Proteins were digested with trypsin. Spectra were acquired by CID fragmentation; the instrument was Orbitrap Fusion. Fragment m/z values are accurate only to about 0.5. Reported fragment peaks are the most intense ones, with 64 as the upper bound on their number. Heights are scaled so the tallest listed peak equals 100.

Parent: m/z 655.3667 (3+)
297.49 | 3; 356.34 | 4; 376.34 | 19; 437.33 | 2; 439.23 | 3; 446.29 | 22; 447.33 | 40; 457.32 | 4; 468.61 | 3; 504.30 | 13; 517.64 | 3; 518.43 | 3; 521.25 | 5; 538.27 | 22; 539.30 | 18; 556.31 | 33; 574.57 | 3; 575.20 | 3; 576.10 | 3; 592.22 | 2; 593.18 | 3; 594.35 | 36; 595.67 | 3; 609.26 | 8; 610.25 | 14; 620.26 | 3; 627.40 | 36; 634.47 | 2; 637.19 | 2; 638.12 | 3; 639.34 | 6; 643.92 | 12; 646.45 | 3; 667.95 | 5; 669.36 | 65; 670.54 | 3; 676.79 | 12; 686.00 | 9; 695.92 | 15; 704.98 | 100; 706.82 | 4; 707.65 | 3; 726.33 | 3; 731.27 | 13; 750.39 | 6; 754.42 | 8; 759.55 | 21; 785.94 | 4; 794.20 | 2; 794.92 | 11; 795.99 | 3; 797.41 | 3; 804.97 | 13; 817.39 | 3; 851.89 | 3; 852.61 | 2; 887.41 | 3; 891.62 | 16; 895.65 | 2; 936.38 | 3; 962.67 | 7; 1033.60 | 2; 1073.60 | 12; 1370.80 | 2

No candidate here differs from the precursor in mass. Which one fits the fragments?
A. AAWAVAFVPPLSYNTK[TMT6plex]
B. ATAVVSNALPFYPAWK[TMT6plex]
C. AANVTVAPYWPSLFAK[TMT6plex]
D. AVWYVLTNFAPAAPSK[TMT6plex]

The answer is C, AANVTVAPYWPSLFAK[TMT6plex]. Matched b and y ions by option: 3 for A, 3 for B, 20 for C and 1 for D.

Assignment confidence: 99%
Peaks accounted for:
- 356.34: b4
- 376.34: y1
- 439.23: b5-H2O
- 446.29: y6++
- 447.33: y2
- 457.32: b5
- 538.27: b6-H2O
- 556.31: b6
- 594.35: y3
- 627.40: b7
- 669.36: y9++
- 676.79: b13-H2O++
- 686.00: b13++
- 695.92: y10-H2O++
- 704.98: y10++
- 750.39: b14-H2O++
- 754.42: y11++
- 759.55: b14++
- 785.94: b15-H2O++
- 794.92: b15++
- 804.97: y12++
- 887.41: b9
- 891.62: y6
- 1073.60: b10
- 1370.80: b13